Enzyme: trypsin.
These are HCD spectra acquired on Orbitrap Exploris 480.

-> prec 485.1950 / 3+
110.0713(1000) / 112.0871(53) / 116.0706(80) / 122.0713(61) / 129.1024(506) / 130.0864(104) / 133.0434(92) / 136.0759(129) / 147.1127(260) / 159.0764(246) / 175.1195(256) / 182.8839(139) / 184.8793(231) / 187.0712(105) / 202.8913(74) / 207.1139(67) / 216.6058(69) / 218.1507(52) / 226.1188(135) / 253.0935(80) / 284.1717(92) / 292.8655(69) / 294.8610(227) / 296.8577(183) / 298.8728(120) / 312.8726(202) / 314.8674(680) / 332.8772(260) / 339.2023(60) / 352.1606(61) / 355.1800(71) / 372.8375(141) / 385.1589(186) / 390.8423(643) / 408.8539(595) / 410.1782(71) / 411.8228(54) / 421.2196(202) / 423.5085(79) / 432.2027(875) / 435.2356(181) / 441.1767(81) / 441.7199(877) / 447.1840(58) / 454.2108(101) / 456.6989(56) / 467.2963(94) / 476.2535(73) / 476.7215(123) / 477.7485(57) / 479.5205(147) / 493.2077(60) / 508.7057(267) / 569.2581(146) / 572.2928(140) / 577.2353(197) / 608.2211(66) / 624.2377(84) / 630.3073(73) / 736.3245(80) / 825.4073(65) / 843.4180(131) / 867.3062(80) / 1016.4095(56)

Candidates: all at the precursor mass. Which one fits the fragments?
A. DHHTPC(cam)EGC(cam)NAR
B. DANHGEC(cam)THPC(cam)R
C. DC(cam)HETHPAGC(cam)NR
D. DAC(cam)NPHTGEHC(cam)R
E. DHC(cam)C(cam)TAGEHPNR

B fits best.

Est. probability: 99%
Peak annotations: 110.07 imm H, 432.20 y(3), 508.71 y(8)^2, 175.12 y(1), 159.08 a(2), 577.24 y(9)^2, 385.16 y(9)^3, 479.52 p-17^3, 569.26 y(4), 187.07 b(2), 133.04 imm C(cam), 624.24 b(6), 867.31 b(8)-18, 216.61 y(3)^2, 1016.41 y(8), 112.09 imm R-17